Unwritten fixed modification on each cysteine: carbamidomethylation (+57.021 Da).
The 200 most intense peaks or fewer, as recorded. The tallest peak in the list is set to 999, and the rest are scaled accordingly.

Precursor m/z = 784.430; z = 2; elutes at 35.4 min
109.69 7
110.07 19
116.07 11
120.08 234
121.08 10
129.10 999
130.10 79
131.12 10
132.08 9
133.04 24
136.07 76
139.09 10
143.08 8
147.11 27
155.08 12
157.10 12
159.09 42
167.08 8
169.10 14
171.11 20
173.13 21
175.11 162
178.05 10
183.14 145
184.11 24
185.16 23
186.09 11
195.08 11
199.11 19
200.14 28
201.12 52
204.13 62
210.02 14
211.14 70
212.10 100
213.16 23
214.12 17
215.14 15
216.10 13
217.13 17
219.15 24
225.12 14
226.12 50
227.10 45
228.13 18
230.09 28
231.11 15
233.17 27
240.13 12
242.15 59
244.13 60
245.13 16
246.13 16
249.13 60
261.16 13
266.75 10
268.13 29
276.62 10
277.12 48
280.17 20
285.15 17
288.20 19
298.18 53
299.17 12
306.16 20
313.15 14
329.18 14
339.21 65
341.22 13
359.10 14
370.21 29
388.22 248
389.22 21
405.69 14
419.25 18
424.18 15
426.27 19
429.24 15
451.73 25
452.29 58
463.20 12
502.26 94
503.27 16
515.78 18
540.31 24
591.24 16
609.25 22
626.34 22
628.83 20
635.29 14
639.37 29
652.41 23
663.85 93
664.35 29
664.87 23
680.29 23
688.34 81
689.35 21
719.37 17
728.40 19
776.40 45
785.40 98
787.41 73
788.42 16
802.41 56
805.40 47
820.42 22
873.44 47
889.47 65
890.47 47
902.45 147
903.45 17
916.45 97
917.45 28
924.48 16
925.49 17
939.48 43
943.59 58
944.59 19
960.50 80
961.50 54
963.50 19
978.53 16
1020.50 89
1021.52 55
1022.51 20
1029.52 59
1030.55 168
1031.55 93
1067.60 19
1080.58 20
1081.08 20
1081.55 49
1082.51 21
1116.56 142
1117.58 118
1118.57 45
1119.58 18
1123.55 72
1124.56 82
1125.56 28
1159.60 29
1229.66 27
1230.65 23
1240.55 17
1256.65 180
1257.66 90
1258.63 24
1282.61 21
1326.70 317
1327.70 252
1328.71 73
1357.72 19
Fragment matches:
- 147.11: y1
- 204.13: y2
- 388.22: y4
- 502.26: y5
- 688.34: y6
- 787.41: y7
- 916.45: y8
- 1029.52: y9
- 1116.56: y10
- 1229.66: y11
- 1326.70: y12
- 663.85: y12++
- 242.15: b2
- 452.29: b4
- 652.41: b6
- 129.10: y1-H2O
- 370.21: y4-H2O
- 225.12: b2-NH3
- 280.17: internal-PIS-H2O
- 298.18: internal-PIS
- 426.27: internal-KPIS
- 429.24: internal-SIEV
- 540.31: internal-PISIE
- 639.37: internal-PISIEV
- 159.09: W immonium
- 389.22: y4 isotope
- 503.27: y5 isotope
- 664.35: y12++ isotope
- 689.35: y6 isotope
- 788.42: y7 isotope
- 917.45: y8 isotope
- 1230.65: y11 isotope
- 1327.70: y12 isotope
- 1328.71: y12 2nd isotope
Proposed peptide: (ac)-AKPISIEVWNPSGK (95%); or AK(ac)PISIEVWNPSGK (5%)
The peaks do not settle the modification site.
Modified residues: acetylation on the N-terminus | Formula: C72H114N18O21 | Monoisotopic mass: 1566.8406 Da | Share of listed intensity explained: 41% | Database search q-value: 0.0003 | Neutral mass: 1566.845 Da | Order not fixed by the main ion series: A1-K2, P11-S12

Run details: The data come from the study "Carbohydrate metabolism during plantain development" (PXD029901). The sample under study is from Musa AAB Group. The sample: material: fruit pulp; extract: phenol extraction, ammonium acetate precipitation, tryptic digest. The protease here was trypsin. Measurements were performed with Q Exactive as the instrument.